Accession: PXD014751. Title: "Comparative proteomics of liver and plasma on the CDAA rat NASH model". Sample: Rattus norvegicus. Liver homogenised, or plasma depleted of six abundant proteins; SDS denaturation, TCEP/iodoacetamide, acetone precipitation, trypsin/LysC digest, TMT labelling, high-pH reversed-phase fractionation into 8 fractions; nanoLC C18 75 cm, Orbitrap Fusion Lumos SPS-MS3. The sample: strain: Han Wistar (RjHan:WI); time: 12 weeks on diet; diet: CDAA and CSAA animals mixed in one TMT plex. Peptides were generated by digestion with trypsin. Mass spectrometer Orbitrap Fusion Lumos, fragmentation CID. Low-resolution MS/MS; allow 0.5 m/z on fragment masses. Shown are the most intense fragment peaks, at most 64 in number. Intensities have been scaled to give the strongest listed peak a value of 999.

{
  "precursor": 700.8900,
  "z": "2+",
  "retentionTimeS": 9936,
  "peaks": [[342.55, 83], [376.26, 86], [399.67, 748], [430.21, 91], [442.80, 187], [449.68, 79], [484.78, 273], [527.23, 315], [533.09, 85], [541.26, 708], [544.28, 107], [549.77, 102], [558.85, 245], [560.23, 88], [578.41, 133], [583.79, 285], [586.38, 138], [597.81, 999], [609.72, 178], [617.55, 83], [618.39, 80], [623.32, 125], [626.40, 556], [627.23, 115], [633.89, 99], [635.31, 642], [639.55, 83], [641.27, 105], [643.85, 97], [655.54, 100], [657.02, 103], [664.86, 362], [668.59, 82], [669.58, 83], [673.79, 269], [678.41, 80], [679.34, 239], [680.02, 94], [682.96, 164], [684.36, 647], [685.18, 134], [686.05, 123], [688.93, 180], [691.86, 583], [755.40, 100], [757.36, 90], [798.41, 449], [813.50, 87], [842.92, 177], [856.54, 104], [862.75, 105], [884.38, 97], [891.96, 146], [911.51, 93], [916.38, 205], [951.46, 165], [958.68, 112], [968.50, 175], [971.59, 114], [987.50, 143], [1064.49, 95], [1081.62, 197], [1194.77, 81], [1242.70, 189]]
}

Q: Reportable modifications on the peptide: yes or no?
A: Yes, as follows: a TMT 6/10/11-plex tag on the N-terminus.

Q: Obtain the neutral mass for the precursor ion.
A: With 1.00728 as the proton mass, (m/z − 1.00728) × 2 = 1399.765 Da.

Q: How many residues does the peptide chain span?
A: Number of residues: 11.

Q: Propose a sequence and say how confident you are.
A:
* [TMT6plex]-AERPDGLILGM | confident, 99%

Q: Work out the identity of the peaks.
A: 971.59 [y9]; 430.21 [b2]; 586.38 [b3]; 798.41 [b5]; 399.67 [b5^2]; 968.50 [b7]; 1081.62 [b8]; 541.26 [b8^2]; 1194.77 [b9]; 597.81 [b9^2]; 626.40 [b10^2]; 951.46 [b7-17]; 1064.49 [b8-17]; 691.86 [precursor-18^2]